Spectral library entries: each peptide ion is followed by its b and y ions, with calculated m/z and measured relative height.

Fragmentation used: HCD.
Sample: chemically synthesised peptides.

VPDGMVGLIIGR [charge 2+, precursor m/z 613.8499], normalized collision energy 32
1. {175.12, 64} (y1)
2. {197.13, 144} (b2)
3. {232.14, 135} (y2)
4. {312.16, 54} (b3)
5. {345.22, 129} (y3)
6. {364.24, 2} (y7++)
7. {369.18, 68} (b4)
8. {458.28, 7} (y9++)
9. {458.31, 225} (y4)
10. {500.22, 296} (b5)
11. {564.32, 1000} (y11++)
12. {571.39, 118} (y5)
13. {599.29, 51} (b6)
14. {628.41, 963} (y6)
15. {656.31, 18} (b7)
16. {727.48, 636} (y7)
17. {769.39, 6} (b8)
18. {858.52, 125} (y8)
19. {882.48, 5} (b9)
20. {915.54, 410} (y9)
21. {995.56, 13} (b10)
22. {1030.57, 660} (y10)
23. {1052.58, 1} (b11)
24. {1127.62, 181} (y11)

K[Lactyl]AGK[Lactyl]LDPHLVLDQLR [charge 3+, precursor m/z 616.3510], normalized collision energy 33
1. {175.12, 104} (y1)
2. {272.16, 201} (b2)
3. {288.20, 23} (y2)
4. {329.18, 329} (b3)
5. {372.22, 11} (y6++)
6. {379.21, 10} (b6++)
7. {416.26, 284} (y3)
8. {496.26, 98} (b8++)
9. {497.30, 489} (y8++)
10. {529.30, 175} (b4)
11. {531.29, 138} (y4)
12. {545.82, 941} (y9++)
13. {552.81, 20} (b9++)
14. {602.34, 9} (b10++)
15. {603.34, 56} (y10++)
16. {642.38, 56} (b5)
17. {644.37, 374} (y5)
18. {659.88, 65} (y11++)
19. {743.44, 792} (y6)
20. {757.41, 240} (b6)
21. {759.94, 47} (y12++)
22. {788.45, 428} (y13++)
23. {823.96, 211} (y14++)
24. {854.46, 17} (b7)
25. {856.53, 1000} (y7)
26. {991.52, 14} (b8)
27. {993.58, 136} (y8)
28. {1090.64, 470} (y9)
29. {1205.66, 129} (y10)
30. {1318.75, 59} (y11)

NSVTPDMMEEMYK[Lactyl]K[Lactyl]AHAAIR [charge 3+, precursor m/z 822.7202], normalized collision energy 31
1. {175.12, 1000} (y1)
2. {202.08, 349} (b2)
3. {284.17, 97} (y5++)
4. {288.20, 30} (y2)
5. {301.15, 283} (b3)
6. {359.24, 81} (y3)
7. {402.20, 203} (b4)
8. {430.28, 207} (y4)
9. {567.34, 415} (y5)
10. {638.37, 303} (y6)
11. {795.90, 86} (y12++)
12. {838.49, 357} (y7)
13. {861.42, 143} (y13++)
14. {926.94, 87} (y14++)
15. {984.45, 155} (y15++)
16. {1032.98, 601} (y16++)
17. {1038.61, 197} (y8)
18. {1083.51, 240} (y17++)
19. {1133.04, 11} (y18++)
20. {1201.67, 161} (y9)
21. {1332.71, 178} (y10)
22. {1461.75, 35} (y11)
23. {1590.79, 99} (y12)
24. {1721.83, 21} (y13)
25. {1852.88, 23} (y14)

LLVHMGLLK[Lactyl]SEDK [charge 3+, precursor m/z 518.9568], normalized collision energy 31
1. {147.11, 828} (y1)
2. {227.18, 518} (b2)
3. {239.61, 345} (y4++)
4. {262.14, 1000} (y2)
5. {339.67, 124} (y5++)
6. {391.18, 930} (y3)
7. {463.30, 245} (b4)
8. {478.21, 588} (y4)
9. {594.34, 110} (b5)
10. {615.31, 444} (y10++)
11. {647.37, 722} (b11++)
12. {651.36, 771} (b6)
13. {664.85, 450} (y11++)
14. {678.33, 857} (y5)
15. {721.39, 67} (y12++)
16. {764.45, 944} (b7)
17. {791.41, 792} (y6)
18. {877.53, 183} (b8)
19. {961.52, 583} (y8)
20. {1092.56, 836} (y9)
21. {1229.62, 176} (y10)